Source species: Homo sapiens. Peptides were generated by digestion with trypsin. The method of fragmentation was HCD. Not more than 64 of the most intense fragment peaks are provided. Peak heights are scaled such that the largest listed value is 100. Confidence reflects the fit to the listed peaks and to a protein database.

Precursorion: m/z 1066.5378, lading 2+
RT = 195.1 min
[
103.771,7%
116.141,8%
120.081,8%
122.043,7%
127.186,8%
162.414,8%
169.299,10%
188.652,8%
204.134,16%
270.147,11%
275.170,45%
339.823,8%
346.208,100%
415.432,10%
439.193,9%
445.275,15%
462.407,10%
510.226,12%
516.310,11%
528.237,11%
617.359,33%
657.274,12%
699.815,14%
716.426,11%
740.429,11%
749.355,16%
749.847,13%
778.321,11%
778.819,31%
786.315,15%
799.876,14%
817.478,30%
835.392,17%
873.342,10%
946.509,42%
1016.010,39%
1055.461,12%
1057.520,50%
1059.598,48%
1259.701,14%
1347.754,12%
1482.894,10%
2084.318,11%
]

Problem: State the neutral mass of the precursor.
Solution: The calculation (m/z − 1.00728) × 2 returns 2131.061 Da.

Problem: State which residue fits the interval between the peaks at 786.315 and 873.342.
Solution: The gap is 87.027, which matches serine (S), residue mass 87.032.

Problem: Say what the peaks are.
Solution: y2 = 204.13; y3 = 275.17; y4 = 346.21; y5 = 445.28; y6 = 516.31; y7 = 617.36; y8 = 716.43; y9 = 817.48; y10 = 946.51; y11 = 1059.60; y13 = 1259.70; y21²⁺ = 1016.01; b6 = 528.24; b7 = 657.27; b8 = 786.32; b9 = 873.34; b5-H2O = 439.19; b6-H2O = 510.23; b11-H2O = 1055.46; prec-H2O²⁺ = 1057.52

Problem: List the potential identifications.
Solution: TPGSNAEESSILETVTAVAAGK, almost certain

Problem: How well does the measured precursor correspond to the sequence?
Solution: Calculation gives m/z 1066.5395, hence an error of -1.6 ppm.

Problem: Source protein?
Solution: Tripartite motif-containing protein 2 (TRIM2, Q9C040), residues 93 to 114.

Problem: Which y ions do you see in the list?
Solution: y2, y3, y4, y5, y6, y7, y8, y9, y10, y11, y13 and y21.